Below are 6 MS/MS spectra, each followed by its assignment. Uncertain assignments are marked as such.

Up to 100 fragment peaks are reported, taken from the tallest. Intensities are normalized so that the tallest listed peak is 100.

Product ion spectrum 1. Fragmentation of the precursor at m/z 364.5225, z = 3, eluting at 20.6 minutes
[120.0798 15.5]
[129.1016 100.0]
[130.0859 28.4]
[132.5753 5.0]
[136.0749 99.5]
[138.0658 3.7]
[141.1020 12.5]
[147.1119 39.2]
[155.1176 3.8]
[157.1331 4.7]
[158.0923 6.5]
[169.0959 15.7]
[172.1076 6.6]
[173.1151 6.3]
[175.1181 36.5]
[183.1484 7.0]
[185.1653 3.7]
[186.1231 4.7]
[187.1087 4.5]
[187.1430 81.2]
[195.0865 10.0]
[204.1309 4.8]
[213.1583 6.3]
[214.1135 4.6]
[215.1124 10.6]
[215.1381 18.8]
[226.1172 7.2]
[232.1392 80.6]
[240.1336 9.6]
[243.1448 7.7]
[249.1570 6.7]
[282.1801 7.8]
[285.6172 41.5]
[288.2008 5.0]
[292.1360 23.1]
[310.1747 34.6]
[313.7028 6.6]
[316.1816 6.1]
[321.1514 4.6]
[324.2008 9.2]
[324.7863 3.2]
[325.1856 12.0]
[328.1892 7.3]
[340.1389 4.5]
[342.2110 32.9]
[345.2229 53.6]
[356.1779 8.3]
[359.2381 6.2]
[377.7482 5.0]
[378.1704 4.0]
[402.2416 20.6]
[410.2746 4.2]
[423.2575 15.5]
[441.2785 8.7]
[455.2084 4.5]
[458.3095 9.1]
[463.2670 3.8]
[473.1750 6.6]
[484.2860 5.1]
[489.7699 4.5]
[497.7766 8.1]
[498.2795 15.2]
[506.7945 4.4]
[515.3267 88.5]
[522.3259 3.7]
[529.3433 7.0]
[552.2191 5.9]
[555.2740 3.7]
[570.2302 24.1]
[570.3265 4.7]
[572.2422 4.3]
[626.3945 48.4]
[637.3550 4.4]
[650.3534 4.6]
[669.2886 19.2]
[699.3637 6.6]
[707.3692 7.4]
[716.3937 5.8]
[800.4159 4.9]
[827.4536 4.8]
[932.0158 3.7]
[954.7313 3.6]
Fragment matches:
| m/z | ion |
|---|---|
| 147.1119 | y1+ +K |
| 310.1747 | y2+ +Y |
| 423.2575 | y3+ +I |
| 522.3259 | y4+ +V |
| 637.3550 | y5+ +D |
| 800.4159 | y6+ +Y |
| 292.1360 | b3+ +PGH |
| 570.2302 | b5+ +YD |
| 285.6172 | b5++ |
| 669.2886 | b6+ +V |
| 129.1016 | y1-H2O+ |
| 130.0859 | y1-NH3+ |
| 552.2191 | b5-H2O+ |
| 473.1750 | int. GHYD |
| 136.0749 | Y immonium |
Best hit: PGHYDVIYK
Confidence: high, 99%
Elemental formula: C52H74N12O14
Backbone bonds with an ion: 6 of 8
Taxon: Caenorhabditis elegans

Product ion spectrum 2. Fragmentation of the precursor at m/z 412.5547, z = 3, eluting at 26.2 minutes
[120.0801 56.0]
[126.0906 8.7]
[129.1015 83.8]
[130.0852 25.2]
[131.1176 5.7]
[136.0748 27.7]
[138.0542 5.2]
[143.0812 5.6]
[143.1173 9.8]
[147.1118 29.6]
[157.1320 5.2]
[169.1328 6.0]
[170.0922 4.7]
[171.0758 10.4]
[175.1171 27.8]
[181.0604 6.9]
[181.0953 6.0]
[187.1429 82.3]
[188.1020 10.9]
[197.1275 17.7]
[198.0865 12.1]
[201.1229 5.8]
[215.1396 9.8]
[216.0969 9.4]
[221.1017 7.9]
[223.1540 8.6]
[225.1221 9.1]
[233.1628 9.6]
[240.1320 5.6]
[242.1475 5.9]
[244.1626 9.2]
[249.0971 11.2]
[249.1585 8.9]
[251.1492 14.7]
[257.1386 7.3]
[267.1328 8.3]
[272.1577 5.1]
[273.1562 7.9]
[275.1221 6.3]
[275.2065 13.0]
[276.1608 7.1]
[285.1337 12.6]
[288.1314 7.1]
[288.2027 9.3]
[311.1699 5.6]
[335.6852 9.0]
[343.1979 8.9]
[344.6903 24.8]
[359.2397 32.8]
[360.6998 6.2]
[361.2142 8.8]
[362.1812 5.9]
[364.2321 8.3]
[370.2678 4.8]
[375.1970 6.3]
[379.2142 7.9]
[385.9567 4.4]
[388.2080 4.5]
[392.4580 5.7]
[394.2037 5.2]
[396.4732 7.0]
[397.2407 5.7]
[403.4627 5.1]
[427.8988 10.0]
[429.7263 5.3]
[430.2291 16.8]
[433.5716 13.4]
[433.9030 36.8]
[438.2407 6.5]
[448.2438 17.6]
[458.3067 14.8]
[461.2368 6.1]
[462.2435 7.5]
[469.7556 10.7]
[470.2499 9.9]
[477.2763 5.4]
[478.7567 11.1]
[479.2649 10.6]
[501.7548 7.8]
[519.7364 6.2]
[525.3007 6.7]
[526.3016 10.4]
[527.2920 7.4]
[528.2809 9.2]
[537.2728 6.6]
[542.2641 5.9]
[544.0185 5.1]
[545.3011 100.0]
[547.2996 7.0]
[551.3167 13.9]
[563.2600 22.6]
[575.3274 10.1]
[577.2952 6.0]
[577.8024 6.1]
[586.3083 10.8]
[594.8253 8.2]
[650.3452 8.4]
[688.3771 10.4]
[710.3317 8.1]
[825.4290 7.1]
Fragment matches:
| m/z | ion |
|---|---|
| 175.1171 | y1+ +R |
| 361.2142 | y3+ +SV |
| 448.2438 | y4+ +S |
| 545.3011 | y5+ +P |
| 273.1562 | y5++ |
| 215.1396 | b2+ +TI |
| 343.1979 | b3+ +Q |
| 430.2291 | b4+ +S |
| 527.2920 | y5-H2O+ |
| 528.2809 | y5-NH3+ |
| 394.2037 | y7-H2O++ |
| 501.7548 | y9-H2O++ |
| 197.1275 | b2-H2O+ |
| 525.3007 | b5-H2O+ |
| 187.1429 | a2+ |
| 526.3016 | b5-H2O+ isotope |
Best hit: TIQSLM[Oxidation]PSSVR as its M+1 isotope
Confidence: high, 99%
Elemental formula: C51H91N15O18S
Backbone bonds with an ion: 7 of 10
Taxon: Caenorhabditis elegans

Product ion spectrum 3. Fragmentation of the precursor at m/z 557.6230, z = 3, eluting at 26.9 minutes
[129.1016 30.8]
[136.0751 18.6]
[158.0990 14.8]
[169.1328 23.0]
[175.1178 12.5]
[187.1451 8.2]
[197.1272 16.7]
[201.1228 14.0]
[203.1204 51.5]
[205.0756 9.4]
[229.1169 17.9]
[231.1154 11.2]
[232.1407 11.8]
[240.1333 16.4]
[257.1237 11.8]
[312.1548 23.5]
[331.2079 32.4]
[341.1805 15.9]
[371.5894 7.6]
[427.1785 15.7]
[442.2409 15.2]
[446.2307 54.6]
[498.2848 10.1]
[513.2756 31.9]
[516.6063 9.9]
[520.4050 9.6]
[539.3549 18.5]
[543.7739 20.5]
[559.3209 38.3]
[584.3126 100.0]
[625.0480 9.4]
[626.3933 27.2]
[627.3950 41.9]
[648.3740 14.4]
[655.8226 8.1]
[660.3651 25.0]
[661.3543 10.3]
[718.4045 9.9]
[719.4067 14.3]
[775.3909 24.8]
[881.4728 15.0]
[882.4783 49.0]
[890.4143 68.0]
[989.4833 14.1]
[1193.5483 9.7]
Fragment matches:
| m/z | ion |
|---|---|
| 175.1178 | y1+ +R |
| 232.1407 | y2+ +G |
| 331.2079 | y3+ +V |
| 446.2307 | y4+ +D |
| 559.3209 | y5+ +I |
| 660.3651 | y6+ +T |
| 775.3909 | y7+ +D |
| 890.4143 | y8+ +D |
| 989.4833 | y9+ +V |
| 543.7739 | y10++ +P |
| 442.2409 | b6+ |
| 513.2756 | b7+ +A |
| 584.3126 | b8+ +A |
| 169.1328 | int. PV-CO |
| 197.1272 | int. PV |
| 201.1228 | int. ID-CO |
| 229.1169 | int. ID |
| 240.1333 | int. AAP |
| 257.1237 | int. GGAA |
| 312.1548 | int. PVD |
| 427.1785 | int. PVDD |
Best hit: GKGGAAAAPVDDTIDVGR as its M+1 isotope
Confidence: high, 99%
Elemental formula: C69H116N22O26
Backbone bonds with an ion: 12 of 17
Taxon: Caenorhabditis elegans

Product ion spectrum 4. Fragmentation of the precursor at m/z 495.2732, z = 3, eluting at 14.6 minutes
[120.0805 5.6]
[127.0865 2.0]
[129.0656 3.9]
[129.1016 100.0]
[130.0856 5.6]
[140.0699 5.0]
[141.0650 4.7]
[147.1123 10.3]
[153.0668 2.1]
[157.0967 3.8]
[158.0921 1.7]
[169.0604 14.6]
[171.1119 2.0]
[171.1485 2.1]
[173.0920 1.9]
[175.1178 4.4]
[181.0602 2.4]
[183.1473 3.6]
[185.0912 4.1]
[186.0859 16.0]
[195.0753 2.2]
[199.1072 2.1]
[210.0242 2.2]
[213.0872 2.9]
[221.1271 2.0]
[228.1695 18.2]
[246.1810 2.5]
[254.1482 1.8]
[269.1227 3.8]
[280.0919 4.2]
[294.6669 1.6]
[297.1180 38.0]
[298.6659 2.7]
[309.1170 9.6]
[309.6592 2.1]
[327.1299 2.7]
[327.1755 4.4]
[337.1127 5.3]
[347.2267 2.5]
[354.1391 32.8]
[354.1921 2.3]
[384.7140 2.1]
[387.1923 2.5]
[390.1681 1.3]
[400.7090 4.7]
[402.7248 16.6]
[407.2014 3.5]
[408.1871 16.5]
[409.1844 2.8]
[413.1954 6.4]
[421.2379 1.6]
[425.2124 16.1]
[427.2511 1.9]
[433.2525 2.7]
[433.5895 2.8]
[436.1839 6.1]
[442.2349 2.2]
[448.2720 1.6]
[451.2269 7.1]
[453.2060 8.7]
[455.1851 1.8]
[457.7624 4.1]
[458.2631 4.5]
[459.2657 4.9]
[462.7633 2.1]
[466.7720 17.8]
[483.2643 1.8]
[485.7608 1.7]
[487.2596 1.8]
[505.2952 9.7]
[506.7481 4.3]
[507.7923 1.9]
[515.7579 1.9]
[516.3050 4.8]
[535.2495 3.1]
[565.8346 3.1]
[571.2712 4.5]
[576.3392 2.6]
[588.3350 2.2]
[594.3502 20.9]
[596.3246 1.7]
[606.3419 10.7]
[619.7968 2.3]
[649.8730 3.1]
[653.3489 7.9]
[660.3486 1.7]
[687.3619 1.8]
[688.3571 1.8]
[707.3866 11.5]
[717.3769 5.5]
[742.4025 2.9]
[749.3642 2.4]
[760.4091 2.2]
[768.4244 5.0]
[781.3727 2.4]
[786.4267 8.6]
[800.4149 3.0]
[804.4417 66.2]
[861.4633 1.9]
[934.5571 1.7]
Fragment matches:
| m/z | ion |
|---|---|
| 147.1123 | y1+ +K |
| 246.1810 | y2+ +V |
| 347.2267 | y3+ +T |
| 448.2720 | y4+ +T |
| 505.2952 | y5+ +G |
| 606.3419 | y6+ +T |
| 707.3866 | y7+ +T |
| 804.4417 | y8+ +P |
| 402.7248 | y8++ |
| 466.7720 | y9++ +K |
| 516.3050 | y10++ +V |
| 565.8346 | y11++ +V |
| 594.3502 | y12++ +G |
| 169.0604 | b2+ +[Glu->pyro-Glu]-EG |
| 297.1180 | b3+ +Q |
| 354.1391 | b4+ +G |
| 453.2060 | b5+ +V |
| 129.1016 | y1-H2O+ |
| 130.0856 | y1-NH3+ |
| 228.1695 | y2-H2O+ |
| 588.3350 | y6-H2O+ |
| 294.6669 | y6-H2O++ |
| 786.4267 | y8-H2O+ |
| 457.7624 | y9-H2O++ |
| 458.2631 | y9-NH3++ |
| 507.7923 | y10-NH3++ |
| 280.0919 | b3-NH3+ |
| 337.1127 | b4-NH3+ |
| 436.1839 | b5-NH3+ |
| 535.2495 | b6-NH3+ |
| 660.3486 | b14-H2O++ |
| 141.0650 | a2+ |
| 269.1227 | a3+ |
| 425.2124 | a5+ |
| 742.4025 | p++ |
| 157.0967 | int. GV |
| 158.0921 | int. GQ-CO |
| 171.1119 | int. PT-CO |
| 186.0859 | int. GQ |
| 199.1072 | int. PT |
Best hit: [Glu->pyro-Glu]-EGQGVVKPTTGTTVK
Confidence: medium, 75%
Other possibilities: another sequence or form [very low, 25%]

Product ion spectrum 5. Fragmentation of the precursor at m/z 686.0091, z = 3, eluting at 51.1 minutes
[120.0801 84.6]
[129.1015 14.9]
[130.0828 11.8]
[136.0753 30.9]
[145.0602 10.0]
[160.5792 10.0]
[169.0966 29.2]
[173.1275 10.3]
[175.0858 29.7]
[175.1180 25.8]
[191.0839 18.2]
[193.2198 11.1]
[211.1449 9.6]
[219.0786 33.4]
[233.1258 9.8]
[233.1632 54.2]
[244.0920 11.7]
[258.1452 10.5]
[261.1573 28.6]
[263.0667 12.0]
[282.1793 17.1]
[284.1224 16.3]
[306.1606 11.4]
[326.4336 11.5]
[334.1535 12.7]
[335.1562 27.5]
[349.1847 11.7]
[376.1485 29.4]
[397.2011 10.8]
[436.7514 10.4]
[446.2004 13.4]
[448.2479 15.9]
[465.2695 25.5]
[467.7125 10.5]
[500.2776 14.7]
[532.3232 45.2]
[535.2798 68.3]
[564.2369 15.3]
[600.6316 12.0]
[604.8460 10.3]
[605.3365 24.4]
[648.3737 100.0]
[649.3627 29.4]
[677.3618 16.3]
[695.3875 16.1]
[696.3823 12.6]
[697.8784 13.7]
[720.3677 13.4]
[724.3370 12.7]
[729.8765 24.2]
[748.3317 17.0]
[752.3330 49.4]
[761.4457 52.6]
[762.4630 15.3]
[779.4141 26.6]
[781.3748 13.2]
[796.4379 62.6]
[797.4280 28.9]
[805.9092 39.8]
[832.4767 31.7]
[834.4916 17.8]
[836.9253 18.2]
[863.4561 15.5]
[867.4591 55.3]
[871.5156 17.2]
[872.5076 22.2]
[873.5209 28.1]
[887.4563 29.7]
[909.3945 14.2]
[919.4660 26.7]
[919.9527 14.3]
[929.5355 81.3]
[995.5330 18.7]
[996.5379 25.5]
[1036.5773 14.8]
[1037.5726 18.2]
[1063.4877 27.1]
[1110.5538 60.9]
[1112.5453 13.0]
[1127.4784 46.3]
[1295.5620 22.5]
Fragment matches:
| m/z | ion |
|---|---|
| 175.1180 | y1+ +R |
| 349.1847 | y3+ +SS |
| 448.2479 | y4+ +V |
| 535.2798 | y5+ +S |
| 648.3737 | y6+ +I |
| 761.4457 | y7+ +I |
| 832.4767 | y8+ +A |
| 929.5355 | y9+ +P |
| 465.2695 | y9++ |
| 720.3677 | y13++ |
| 805.9092 | y16++ +GGG |
| 919.4660 | y18++ +NI |
| 219.0786 | b2+ +M[Oxidation]A |
| 446.2004 | b4+ +NI |
| 1127.4784 | b11+ |
| 1295.5620 | b13+ +PA |
| 191.0839 | a2+ |
| 282.1793 | int. PAI |
| 136.0753 | Y immonium |
Best hit: M[Oxidation]ANIGGGLPYDPAIISVSSR with a sodium ion in place of a proton (+21.982 Da); the site is not settled
Confidence: fairly high, 90%
Taxon: Caenorhabditis elegans

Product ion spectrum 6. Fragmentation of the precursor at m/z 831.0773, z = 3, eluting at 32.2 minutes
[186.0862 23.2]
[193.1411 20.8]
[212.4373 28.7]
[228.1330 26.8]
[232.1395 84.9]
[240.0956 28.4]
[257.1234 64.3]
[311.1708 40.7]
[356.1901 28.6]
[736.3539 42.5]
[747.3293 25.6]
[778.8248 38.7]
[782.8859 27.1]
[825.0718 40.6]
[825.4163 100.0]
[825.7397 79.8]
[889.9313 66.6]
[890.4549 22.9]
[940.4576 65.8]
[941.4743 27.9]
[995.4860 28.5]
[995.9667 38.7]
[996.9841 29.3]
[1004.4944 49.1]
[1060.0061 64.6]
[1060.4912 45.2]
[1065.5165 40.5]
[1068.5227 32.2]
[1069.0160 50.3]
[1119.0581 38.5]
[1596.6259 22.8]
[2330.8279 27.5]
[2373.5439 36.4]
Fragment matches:
| m/z | ion |
|---|---|
| 232.1395 | y2+ +GR |
| 1065.5165 | y9+ |
| 889.9313 | y15++ |
| 940.4576 | y16++ +T |
| 1004.4944 | y17++ +Q |
| 1068.5227 | y18++ +Q |
| 186.0862 | b2+ +QG |
| 257.1234 | b3+ +A |
| 356.1901 | b4+ +V |
| 995.4860 | y17-H2O++ |
| 995.9667 | y17-NH3++ |
| 1060.0061 | y18-NH3++ |
| 240.0956 | b3-NH3+ |
| 825.0718 | p-H2O+++ |
| 228.1330 | int. VQ |
| 1069.0160 | y18++ isotope |
Best hit: QGAVQQTSQEQQLTLDKFNN[Deamidated]GR
Confidence: fairly high, 90%
Elemental formula: C103H167N33O39
Backbone bonds with an ion: 8 of 21
Taxon: Caenorhabditis elegans

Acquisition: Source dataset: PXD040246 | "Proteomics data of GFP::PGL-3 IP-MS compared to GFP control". Species of origin: Caenorhabditis elegans. Sample conditions: material: embryos; treatment: heat stress (26 °C); extract: GFP-Trap immunoprecipitation. Enzyme: trypsin. Mass spectrometer: Orbitrap Exploris 480. Fragmentation method: HCD.